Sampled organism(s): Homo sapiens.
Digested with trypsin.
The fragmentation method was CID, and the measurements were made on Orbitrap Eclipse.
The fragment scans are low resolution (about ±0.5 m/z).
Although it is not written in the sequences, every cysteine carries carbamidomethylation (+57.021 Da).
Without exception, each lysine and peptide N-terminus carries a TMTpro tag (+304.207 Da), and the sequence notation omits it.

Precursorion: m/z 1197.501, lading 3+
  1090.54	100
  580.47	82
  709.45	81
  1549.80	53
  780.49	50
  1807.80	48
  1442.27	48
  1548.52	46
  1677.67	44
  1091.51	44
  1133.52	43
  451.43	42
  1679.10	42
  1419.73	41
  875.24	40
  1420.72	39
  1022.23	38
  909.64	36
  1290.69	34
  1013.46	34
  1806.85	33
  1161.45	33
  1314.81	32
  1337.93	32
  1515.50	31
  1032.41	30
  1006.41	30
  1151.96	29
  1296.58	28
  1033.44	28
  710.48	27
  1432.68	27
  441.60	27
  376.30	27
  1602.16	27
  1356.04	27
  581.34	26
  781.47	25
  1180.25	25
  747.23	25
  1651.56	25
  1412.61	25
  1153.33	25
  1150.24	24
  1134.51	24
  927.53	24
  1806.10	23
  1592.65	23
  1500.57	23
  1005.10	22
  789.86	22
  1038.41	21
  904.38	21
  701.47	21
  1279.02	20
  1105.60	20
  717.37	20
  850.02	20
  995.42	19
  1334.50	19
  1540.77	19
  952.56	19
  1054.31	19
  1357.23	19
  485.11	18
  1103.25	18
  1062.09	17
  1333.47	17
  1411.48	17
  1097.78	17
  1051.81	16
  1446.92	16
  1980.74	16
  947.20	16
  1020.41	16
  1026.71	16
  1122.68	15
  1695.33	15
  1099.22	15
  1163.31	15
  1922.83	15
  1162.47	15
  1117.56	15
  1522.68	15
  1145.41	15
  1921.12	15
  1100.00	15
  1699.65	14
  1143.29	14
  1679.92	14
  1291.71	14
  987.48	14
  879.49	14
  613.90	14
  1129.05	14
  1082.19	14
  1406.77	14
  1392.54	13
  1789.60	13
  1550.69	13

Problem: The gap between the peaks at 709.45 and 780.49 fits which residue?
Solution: The difference is 71.04, which corresponds to alanine (A), residue mass 71.04.

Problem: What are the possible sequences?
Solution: APDAEDEEEEEEEDEEDEEEEAEEK (99%)

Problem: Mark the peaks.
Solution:
- y1, 451.43
- y2, 580.47
- y3, 709.45
- y4, 780.49
- y5, 909.64
- y6, 1038.41
- y8, 1296.58
- y10, 1540.77
- y14^2, 1022.23
- b1, 376.30
- b7, 1032.41
- b8, 1161.45
- b9, 1290.69
- b10, 1419.73
- b11, 1548.52
- b12, 1677.67
- b13, 1806.85
- b16^2, 1090.54
- y10-H2O, 1522.68
- b14-H2O^2, 952.56
- b22-H2O^2, 1432.68
- y2+i, 581.34
- y3+i, 710.48
- y4+i, 781.47
- b8+i, 1162.47
- b9+i, 1291.71
- b10+i, 1420.72

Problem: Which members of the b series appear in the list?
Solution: b1, b7, b8, b9, b10, b11, b12, b13 and b16.